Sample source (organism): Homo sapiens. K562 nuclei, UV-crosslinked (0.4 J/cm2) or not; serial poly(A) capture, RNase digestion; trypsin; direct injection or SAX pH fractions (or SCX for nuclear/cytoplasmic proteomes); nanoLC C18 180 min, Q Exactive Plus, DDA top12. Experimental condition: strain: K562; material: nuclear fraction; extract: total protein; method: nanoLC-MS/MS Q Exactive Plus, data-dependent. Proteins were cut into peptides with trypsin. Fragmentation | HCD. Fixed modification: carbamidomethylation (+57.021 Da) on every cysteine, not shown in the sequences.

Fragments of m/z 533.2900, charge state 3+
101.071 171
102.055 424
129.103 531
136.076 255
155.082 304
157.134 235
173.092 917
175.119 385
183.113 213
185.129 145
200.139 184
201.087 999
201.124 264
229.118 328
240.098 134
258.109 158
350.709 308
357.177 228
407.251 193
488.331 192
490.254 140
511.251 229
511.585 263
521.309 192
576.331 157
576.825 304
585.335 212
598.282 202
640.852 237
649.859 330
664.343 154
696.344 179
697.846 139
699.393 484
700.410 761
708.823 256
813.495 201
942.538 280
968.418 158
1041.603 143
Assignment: AEVEQVELPDGKKR
Certainty: secure, 99%
Next best: n/a
Modified residues: none
Precursor error: +0.6 ppm
Interpreted peaks: Q immonium = 101.071, E immonium = 102.055, a2+ = 173.092, y1+ = 175.119, b2+ = 201.087, int(EV-CO) = 201.124, int(EV) = 229.118, int(EQ-H2O) = 240.098, int(EQ) = 258.109, y6++ = 350.709, int(VEQ) = 357.177, y7++ = 407.251, y4+ = 488.331, y9++ = 521.309, y10-H2O++ = 576.331, y10-NH3++ = 576.825, y10++ = 585.335, y11-H2O++ = 640.852, y11++ = 649.859, y12++ = 699.393, y6+ = 700.410, y7+ = 813.495, y8+ = 942.538, y9+ = 1041.603